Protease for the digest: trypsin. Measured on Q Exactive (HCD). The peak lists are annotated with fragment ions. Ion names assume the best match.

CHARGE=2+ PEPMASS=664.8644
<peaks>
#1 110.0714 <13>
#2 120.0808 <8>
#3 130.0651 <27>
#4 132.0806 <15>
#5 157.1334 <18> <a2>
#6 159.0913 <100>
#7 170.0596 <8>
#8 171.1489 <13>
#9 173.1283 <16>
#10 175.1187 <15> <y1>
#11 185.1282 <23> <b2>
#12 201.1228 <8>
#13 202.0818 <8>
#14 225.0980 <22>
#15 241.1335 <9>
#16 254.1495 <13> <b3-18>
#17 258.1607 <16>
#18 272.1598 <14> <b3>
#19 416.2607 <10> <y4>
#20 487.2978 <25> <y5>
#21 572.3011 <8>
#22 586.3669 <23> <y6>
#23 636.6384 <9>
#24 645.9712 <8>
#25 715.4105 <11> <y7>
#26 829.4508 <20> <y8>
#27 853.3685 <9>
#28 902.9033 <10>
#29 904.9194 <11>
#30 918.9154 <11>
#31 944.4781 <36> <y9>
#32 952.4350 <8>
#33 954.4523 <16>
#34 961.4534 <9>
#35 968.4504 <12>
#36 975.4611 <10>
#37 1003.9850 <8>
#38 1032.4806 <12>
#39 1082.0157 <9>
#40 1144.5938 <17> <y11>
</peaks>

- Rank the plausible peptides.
  LASLDNEVAAGLR
Conf.: confident